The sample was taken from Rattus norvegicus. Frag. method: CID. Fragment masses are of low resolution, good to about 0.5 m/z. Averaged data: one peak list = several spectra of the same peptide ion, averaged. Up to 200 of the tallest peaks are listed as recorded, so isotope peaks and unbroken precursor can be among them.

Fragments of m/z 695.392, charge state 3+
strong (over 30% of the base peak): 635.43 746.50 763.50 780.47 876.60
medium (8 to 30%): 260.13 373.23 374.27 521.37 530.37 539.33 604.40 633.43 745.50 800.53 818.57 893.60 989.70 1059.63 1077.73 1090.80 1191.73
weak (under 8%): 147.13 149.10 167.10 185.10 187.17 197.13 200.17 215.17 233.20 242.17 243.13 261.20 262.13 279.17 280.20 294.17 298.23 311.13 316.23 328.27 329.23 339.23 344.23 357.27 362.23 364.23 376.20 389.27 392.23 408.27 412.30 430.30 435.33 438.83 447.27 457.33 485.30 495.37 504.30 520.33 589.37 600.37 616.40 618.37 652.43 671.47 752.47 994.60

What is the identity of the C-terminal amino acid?
The residue is lysine (K).

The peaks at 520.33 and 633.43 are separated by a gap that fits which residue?
The gap comes to 113.10. The residue that fits is leucine or isoleucine (L/I), residue mass 113.08.

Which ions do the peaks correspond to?
y7 at 876.60; y6 at 763.50; y5 at 635.43; y6-NH3 at 746.50; b6 at 780.47; y8 at 989.70; y4 at 521.37; y10 at 1191.73; b7 at 893.60; y3 at 374.27; y9 at 1090.80; b5 at 633.43; y6-H2O at 745.50; b2 at 260.13; b3 at 373.23; b9-H2O++ at 539.33; b9-H2O at 1077.73; b4 at 520.33; a6 at 752.47; b5-NH3 at 616.40; y7++ at 438.83; y5-NH3 at 618.37; b2-NH3 at 243.13; y4-NH3 at 504.30; y3-NH3 at 357.27; b8 at 994.60; y8++ at 495.37; y1 at 147.13

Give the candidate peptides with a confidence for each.
1) MQLFLFLTTILQNFNLK [99%]

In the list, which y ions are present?
y1, y3, y4, y5, y6, y7, y8, y9 and y10.